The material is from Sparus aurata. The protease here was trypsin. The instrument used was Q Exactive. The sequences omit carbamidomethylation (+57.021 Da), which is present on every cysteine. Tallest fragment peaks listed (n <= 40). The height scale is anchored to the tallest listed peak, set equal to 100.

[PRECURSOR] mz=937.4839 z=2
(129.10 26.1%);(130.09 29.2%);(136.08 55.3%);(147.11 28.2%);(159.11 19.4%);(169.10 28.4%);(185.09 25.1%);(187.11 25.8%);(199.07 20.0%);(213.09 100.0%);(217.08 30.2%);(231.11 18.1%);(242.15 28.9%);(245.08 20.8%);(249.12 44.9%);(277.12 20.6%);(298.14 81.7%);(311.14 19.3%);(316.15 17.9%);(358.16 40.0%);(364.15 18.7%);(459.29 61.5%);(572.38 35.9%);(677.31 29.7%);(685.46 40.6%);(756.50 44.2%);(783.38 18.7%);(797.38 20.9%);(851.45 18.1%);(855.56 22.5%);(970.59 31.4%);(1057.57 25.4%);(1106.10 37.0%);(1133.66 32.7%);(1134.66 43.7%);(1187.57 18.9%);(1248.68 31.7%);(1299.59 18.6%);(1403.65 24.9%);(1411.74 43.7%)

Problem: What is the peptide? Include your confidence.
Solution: VSEFYDYDVALIQLAK
Confidence: very strong, 99%
Alternative assignments: n/a

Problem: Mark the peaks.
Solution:
129.10 → y1-H2O
130.09 → y1-NH3
136.08 → immonium Y
147.11 → y1
159.11 → a2
169.10 → b2-H2O
187.11 → b2
199.07 → internal SE-H2O
217.08 → internal SE
242.15 → internal IQ
249.12 → internal EF-CO
277.12 → internal EF
298.14 → b3-H2O
311.14 → internal FY
316.15 → b3
364.15 → internal SEF
459.29 → y4
572.38 → y5
685.46 → y6
756.50 → y7
855.56 → y8
970.59 → y9
1133.66 → y10
1134.66 → y10 iso1
1248.68 → y11
1411.74 → y12

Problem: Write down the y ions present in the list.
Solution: y1, y4, y5, y6, y7, y8, y9, y10, y11 and y12.

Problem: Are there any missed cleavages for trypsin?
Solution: None were missed.

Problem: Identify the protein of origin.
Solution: C3/C5 convertase (LOC115594248, A0A671VIF6), residues 564 to 579.